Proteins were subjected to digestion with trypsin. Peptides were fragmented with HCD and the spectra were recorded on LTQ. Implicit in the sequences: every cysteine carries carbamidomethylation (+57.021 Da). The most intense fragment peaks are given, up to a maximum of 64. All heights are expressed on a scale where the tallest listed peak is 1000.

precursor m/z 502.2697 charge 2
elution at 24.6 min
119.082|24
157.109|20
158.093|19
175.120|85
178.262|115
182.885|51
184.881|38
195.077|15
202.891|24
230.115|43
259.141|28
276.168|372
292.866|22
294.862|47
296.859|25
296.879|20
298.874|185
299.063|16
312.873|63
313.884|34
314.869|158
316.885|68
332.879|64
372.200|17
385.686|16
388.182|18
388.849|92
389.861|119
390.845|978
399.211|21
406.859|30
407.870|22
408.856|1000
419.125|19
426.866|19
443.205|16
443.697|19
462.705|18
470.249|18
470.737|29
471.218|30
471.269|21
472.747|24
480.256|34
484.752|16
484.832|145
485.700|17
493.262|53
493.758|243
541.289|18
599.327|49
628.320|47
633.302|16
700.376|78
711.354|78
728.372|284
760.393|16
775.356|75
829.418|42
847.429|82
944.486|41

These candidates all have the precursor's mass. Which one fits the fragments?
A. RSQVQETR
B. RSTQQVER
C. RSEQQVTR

Answer: A

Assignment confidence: confident, 99%
Annotation:
157.11 → y1-H2O
158.09 → y1-NH3
175.12 → y1
259.14 → y2-NH3
276.17 → y2
372.20 → b3
388.18 → y3-NH3
471.27 → b4
493.26 → prec-H2O++
493.76 → prec-NH3++
599.33 → b5
700.38 → a6
728.37 → b6
760.39 → y6
829.42 → b7
847.43 → y7
Probable second peptide in the scan: TQM[+15.9949]SAAHSR (2+), giving b2 230.12, y3 399.21, y4 470.25, y5 541.29, y6 628.32, y7 775.36